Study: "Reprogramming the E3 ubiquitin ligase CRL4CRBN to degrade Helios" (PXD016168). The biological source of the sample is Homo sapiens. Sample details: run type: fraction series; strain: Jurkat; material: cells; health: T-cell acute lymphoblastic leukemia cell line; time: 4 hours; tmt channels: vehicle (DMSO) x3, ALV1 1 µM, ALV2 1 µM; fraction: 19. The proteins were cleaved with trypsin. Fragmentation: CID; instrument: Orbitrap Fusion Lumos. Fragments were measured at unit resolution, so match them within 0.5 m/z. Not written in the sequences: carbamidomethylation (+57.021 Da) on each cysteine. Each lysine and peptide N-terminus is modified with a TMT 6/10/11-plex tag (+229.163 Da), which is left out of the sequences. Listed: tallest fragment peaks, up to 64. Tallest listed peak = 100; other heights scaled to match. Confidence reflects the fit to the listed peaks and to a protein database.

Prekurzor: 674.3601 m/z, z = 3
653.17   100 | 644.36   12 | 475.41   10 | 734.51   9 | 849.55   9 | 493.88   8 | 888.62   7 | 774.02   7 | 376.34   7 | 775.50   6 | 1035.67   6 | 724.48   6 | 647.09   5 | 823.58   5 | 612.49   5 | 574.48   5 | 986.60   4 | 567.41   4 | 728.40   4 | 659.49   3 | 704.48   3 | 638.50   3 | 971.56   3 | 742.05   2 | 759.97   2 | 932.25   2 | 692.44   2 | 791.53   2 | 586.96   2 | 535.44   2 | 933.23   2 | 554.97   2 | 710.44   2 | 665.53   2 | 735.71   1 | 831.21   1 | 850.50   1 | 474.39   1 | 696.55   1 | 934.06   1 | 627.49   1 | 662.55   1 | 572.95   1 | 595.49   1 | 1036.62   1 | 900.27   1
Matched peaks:
- 376.34: y1
- 475.41: y2
- 493.88: y6(2+)
- 567.41: y7(2+)
- 574.48: y3
- 644.36: b9(2+)
- 659.49: y9(2+)
- 704.48: b4
- 734.51: y4
- 735.71: y4 13C
- 774.02: b11(2+)
- 775.50: b5
- 823.58: b12(2+)
- 849.55: y5
- 850.50: y5 13C
- 888.62: b6
- 986.60: y6
- 1035.67: b7
- 1036.62: b7 13C
Ranked matches:
- MLTEAIM[Oxidation]HDCVVK (near certain)
PTMs: oxidation on M7; Elemental formula: C81[13C]8H151N19[15N]2O25S3; Precursor mass error: +1.2 ppm; Cleavages seen: 9 of 12; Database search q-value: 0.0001; Measured neutral mass: 2020.058 Da